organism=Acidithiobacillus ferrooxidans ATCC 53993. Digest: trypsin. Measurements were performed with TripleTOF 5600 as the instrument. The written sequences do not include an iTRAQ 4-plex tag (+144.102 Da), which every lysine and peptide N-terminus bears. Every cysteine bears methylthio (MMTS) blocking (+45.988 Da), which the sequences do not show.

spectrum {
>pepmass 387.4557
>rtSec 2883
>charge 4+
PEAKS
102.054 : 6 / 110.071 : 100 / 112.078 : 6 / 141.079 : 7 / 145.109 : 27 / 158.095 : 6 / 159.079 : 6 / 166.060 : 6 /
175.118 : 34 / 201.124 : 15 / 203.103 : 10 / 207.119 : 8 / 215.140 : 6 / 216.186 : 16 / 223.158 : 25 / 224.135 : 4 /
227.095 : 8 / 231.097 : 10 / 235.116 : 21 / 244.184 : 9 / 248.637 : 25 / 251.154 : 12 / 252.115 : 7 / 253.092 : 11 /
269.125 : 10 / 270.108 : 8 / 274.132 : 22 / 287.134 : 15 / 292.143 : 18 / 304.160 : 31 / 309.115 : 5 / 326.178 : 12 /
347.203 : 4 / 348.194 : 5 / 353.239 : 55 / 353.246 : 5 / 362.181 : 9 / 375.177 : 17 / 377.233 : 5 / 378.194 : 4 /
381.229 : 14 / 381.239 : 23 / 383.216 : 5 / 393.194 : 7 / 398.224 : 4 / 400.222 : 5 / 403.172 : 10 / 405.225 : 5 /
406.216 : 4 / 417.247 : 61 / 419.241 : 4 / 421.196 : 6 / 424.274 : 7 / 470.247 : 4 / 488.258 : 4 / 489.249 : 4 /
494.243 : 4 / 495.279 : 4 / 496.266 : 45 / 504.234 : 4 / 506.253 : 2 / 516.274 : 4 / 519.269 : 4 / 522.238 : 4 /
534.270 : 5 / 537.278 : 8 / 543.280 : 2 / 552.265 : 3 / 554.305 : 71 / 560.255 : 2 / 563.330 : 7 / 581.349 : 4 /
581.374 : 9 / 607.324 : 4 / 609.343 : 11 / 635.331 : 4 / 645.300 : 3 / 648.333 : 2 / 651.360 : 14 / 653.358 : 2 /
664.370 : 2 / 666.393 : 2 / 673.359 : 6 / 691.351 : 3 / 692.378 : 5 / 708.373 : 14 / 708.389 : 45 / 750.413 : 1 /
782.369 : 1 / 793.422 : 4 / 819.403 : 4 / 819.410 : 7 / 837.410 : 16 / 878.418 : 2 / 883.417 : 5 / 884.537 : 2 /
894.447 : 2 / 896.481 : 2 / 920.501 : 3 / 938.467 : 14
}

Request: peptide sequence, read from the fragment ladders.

Charge 4+ and m/z 387.4557 put the neutral mass of the precursor at 1545.794 Da.

y ions read from the C-terminal end; the starting point is water plus a proton (19.018):
y1 175.118: +156.100 = R
y2 304.160: +129.042 = E
y3 417.247: +113.087 = L/I
y4 554.305: +137.058 = H
y5 651.360: +97.055 = P
y6 708.373: +57.013 = G
y7 837.410: +129.037 = E
y8 938.467: +101.057 = T
Spacing between the final y ion and MH+: 608.33 = a stretch of undetermined residues

b series, N-terminal end first, starting from the mass of a proton (1.007):
b2 381.239: +380.232 = a gap that fits H + V, after taking off the terminal +144.10 (order open)
b3 496.266: +115.027 = D
b4 609.343: +113.077 = L/I

So far the sequence reads [380.232]DLTEGPHLER, with masses in place of the unread parts. I and L are not distinguished.

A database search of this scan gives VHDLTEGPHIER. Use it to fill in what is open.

[iTRAQ4plex]-VH accounts for the 380.232 gap (calc. 380.229).
Peptide mass: 1545.802 Da (calculated).

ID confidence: 0.99
Peak identities: imm H at 110.071, y4 at 554.305, y3 at 417.247, a2 at 353.239, b3 at 496.266, y1 at 175.118, y2 at 304.160, intact tag at 145.109, b3^2 at 248.637, b2 at 381.239, a1 at 216.186, y7 at 837.410, y2-NH3 at 287.134, y5 at 651.360, y8 at 938.467, y6 at 708.373, y5^2 at 326.178, b4 at 609.343, HD internal at 253.092, TE internal at 231.097, TE-CO internal at 203.103, y4-NH3 at 537.278, y7-H2O at 819.410, LT internal at 215.140, y1-NH3 at 158.095, imm E at 102.054, y3-NH3 at 400.222, b5-H2O at 692.378, GPHI internal at 405.225, precursor^3 at 516.274, b8-H2O^2 at 488.258, a4 at 581.349, y6-NH3 at 691.351